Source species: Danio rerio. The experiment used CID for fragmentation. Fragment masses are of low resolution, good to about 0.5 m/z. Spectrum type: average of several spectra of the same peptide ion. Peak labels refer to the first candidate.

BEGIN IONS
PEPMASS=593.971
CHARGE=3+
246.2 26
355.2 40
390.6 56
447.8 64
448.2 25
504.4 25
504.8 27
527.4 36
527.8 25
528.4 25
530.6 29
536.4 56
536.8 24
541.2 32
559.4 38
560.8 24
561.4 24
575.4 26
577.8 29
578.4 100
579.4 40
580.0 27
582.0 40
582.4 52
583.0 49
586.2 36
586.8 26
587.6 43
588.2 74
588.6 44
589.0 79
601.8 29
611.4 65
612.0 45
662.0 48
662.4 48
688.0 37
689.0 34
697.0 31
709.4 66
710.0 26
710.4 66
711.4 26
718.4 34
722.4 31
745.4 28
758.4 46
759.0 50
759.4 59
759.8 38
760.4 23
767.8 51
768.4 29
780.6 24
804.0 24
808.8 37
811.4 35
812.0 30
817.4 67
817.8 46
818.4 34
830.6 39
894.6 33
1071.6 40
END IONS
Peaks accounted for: y_2 = 246.2, y_8²⁺ = 447.8, y_9²⁺ = 504.4, b_11²⁺ = 536.4, b_6 = 559.4, y_10²⁺ = 560.8, y_5 = 578.4, y_5 13C = 579.4, precursor-H2O³⁺ = 588.2, b_12²⁺ = 601.8, y_11²⁺ = 611.4, y_12²⁺ = 662.0, y_6 = 709.4, y_13²⁺ = 718.4, b_15²⁺ = 767.8, y_7 = 780.6, y_15²⁺ = 811.4, b_16²⁺ = 817.4, y_8 = 894.6, b_11 = 1071.6
Best match: GTGELTTLLNAMC(cam)TAVK
Reliability: 0.99
Modified residues: carbamidomethylation on C13 | Elemental formula: C74H130N20O26S2 | Calculated mass: 1778.8907 Da | Bond coverage: 12 of 16 | Order taken from the database: G1-T2, G3-E4, C13-A15